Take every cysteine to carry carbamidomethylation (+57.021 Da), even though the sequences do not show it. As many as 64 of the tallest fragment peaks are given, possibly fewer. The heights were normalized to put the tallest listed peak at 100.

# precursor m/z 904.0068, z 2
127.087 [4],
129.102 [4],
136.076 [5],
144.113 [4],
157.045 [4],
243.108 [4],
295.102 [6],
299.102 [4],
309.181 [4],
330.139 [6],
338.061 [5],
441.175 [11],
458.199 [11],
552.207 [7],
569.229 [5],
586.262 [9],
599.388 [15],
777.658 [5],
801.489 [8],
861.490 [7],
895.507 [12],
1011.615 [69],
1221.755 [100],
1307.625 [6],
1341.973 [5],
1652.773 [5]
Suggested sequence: QSNQQPIPITTPTLLR (confidence 90%)
PTMs: none | Monoisotopic mass: 1805.9999 Da | Error: -0.5 ppm | Bond coverage: 6 of 15 | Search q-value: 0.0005
Ion assignments: {"internal-NQ": 243.108, "b3": 330.139, "b4-NH3": 441.175, "b4": 458.199, "b5-NH3": 569.229, "b5": 586.262, "y5": 599.388, "y7": 801.489, "precursor-NH3++": 895.507, "y9": 1011.615, "y11": 1221.755}

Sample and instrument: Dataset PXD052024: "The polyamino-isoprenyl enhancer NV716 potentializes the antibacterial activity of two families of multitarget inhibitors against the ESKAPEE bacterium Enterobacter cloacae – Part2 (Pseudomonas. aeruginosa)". The sample material stems from Pseudomonas aeruginosa BWHPSA046. Lysate (1 mg/mL) incubated with CyC32yne 200 µM or DMSO overnight; click reaction with desthiobiotin-PEG3-azide; acetone precipitation; streptavidin enrichment; in-gel trypsin digestion; nanoLC-MS/MS on Q Exactive Plus (HCD). Peptides were produced with trypsin as the protease. Instrument = Q Exactive Plus. Where isotope peaks gave a fragment's charge, it was converted to its singly charged m/z.